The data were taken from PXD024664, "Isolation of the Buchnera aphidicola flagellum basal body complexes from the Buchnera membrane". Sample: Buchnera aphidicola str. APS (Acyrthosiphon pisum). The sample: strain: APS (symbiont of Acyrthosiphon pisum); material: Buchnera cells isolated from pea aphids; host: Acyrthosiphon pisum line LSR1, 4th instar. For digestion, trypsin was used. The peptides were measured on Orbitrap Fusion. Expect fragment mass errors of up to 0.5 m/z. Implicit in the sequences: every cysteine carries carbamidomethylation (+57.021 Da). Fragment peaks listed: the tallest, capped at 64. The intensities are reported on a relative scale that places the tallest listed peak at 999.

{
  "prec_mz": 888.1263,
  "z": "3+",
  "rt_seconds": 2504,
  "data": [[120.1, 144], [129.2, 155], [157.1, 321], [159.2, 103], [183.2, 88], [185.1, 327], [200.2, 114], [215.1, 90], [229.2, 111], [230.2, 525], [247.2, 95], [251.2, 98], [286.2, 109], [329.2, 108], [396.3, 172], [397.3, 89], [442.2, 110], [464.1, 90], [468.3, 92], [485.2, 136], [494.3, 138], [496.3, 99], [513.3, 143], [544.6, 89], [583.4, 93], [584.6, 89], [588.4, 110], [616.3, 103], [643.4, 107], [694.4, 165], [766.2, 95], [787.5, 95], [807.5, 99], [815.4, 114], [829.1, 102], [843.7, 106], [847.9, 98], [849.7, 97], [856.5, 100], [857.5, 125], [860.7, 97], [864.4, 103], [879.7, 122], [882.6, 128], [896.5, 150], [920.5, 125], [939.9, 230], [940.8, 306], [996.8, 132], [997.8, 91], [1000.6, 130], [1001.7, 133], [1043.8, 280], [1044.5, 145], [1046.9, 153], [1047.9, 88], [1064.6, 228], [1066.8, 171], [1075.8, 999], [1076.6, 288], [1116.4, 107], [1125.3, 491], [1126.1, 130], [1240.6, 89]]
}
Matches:
  AITQVGTISANADEKVGSLIAEAM(ox)EK	0.99
Error: +1.5 ppm; Share of listed intensity explained: 41%; Cleavages seen: 13 of 25; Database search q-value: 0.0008; Neutral mass: 2661.357 Da; Order not shown by the fragments: A1-I2, A10-V16, G17-S18, A21-E22, A23-K26
Matched peaks: 157.1 = a2+, 185.1 = b2+, 286.2 = b3+, 396.3 = b4-H2O+, 494.3 = y4+, 496.3 = b5-NH3+, 513.3 = b5+, 643.4 = a7+, 694.4 = y6+, 807.5 = y7+, 896.5 = y17++, 920.5 = y8+, 939.9 = y18++, 996.8 = y19++, 1046.9 = y20++, 1064.6 = y10+, 1075.8 = y21++, 1125.3 = y22++